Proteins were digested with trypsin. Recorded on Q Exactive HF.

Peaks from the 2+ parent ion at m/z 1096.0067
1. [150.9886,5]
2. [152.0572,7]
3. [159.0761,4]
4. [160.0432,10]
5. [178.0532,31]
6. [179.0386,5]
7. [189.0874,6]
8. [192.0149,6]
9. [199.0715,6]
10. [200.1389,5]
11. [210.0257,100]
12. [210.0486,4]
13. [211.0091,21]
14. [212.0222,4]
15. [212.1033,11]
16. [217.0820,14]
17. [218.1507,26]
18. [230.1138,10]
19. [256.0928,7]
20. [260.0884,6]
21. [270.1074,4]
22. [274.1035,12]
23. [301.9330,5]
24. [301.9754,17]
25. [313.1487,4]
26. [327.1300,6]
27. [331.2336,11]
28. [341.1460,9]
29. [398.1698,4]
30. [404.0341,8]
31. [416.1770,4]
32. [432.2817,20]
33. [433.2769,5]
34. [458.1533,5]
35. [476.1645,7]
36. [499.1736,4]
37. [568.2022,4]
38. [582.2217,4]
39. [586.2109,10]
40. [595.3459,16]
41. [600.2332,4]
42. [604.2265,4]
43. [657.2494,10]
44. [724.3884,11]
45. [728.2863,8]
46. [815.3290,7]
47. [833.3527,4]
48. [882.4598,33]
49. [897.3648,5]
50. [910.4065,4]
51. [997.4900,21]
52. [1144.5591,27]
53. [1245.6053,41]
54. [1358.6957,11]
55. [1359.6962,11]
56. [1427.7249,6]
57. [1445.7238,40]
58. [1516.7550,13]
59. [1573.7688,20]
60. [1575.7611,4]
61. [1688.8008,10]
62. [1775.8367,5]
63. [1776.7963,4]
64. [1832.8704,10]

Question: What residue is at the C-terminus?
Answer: The residue is lysine (K).

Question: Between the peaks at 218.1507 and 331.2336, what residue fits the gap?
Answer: Gap 113.0829: leucine or isoleucine (L/I), residue mass 113.0841.

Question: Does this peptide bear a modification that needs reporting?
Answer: Yes (deamidation on N14).

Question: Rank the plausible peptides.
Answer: AASEGSDGASLTFN[+0.9840]GTEYTIAK
Est. probability: 99%

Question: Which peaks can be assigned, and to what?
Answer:
internal AS: 159.0761
internal SE-CO: 189.0874
internal SE-H2O: 199.0715
y2-H2O: 200.1389
b3-H2O: 212.1033
internal SE: 217.0820
y2: 218.1507
b3: 230.1138
internal SEG-H2O: 256.0928
internal GSD: 260.0884
internal SEG: 274.1035
y3: 331.2336
b4-H2O: 341.1460
b5-H2O: 398.1698
b5: 416.1770
y4: 432.2817
y5: 595.3459
b7-H2O: 600.2332
b8-H2O: 657.2494
y6: 724.3884
b9-H2O: 728.2863
b10-H2O: 815.3290
y8: 882.4598
y9: 997.4900
y10: 1144.5591
y11: 1245.6053
y12: 1358.6957
y12 13C: 1359.6962
y13-H2O: 1427.7249
y13: 1445.7238
y14: 1516.7550
y15: 1573.7688
y16: 1688.8008
y17: 1775.8367
y18: 1832.8704

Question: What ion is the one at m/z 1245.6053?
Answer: m/z 1245.6053 represents y11, namely the last 11 residues (TFNGTEYTIAK), charge 1+.